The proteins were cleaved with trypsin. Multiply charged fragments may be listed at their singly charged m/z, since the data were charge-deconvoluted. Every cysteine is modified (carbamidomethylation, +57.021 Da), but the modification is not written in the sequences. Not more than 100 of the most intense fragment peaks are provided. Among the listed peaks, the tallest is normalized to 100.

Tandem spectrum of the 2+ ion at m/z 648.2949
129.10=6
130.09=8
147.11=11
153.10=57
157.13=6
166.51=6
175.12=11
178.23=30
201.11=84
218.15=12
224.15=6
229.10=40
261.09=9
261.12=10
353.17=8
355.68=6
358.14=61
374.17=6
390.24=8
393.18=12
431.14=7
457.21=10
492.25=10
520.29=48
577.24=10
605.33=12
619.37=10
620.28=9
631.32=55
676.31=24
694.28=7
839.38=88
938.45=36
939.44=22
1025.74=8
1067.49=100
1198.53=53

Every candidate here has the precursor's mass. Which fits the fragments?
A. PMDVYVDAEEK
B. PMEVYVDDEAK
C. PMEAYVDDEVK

Final answer: B, PMEVYVDDEAK.

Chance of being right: 0.99
Peak assignments: y1-H2O = 129.10 | y1-NH3 = 130.09 | y1 = 147.11 | a2 = 201.11 | y2 = 218.15 | b2 = 229.10 | ME internal = 261.09 | b3 = 358.14 | b4 = 457.21 | y5 = 577.24 | b5 = 620.28 | y6 = 676.31 | y7 = 839.38 | y8 = 938.45 | y9 = 1067.49 | y10 = 1198.53